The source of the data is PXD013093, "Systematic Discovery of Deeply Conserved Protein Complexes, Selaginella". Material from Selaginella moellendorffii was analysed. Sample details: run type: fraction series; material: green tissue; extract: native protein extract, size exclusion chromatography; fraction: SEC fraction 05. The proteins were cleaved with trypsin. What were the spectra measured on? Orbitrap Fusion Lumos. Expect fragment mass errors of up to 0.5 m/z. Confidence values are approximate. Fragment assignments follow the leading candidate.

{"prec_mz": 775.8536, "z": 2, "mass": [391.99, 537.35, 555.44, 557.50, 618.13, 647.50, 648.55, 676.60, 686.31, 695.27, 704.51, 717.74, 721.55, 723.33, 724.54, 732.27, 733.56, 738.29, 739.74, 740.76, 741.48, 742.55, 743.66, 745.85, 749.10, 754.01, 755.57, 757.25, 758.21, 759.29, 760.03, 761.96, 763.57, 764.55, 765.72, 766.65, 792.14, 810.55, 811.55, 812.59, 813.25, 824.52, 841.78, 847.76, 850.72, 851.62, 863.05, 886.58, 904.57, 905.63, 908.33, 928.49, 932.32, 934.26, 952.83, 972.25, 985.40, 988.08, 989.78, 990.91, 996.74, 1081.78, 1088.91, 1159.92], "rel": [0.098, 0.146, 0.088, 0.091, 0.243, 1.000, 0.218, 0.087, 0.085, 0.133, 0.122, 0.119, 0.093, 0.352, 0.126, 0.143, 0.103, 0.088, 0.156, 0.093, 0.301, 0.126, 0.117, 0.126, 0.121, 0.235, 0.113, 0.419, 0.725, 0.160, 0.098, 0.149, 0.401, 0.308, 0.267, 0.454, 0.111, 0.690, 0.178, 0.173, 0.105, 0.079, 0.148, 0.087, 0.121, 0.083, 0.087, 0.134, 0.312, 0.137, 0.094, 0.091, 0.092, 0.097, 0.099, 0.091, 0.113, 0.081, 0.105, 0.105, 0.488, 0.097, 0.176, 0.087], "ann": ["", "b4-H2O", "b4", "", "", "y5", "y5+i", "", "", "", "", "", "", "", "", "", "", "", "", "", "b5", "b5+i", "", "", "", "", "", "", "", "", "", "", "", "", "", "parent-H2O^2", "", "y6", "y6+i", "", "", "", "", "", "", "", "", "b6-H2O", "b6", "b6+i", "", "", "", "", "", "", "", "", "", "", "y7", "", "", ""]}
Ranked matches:
1. EFDYWYPFDLR (highly likely)
Chemical formula: C77H95N15O20
Monoisotopic mass: 1549.6878 Da
Precursor mass error: +3.1 ppm
Precursor neutral mass: 1549.693 Da
Order not fixed by the main ion series: E1-Y4, P7-R11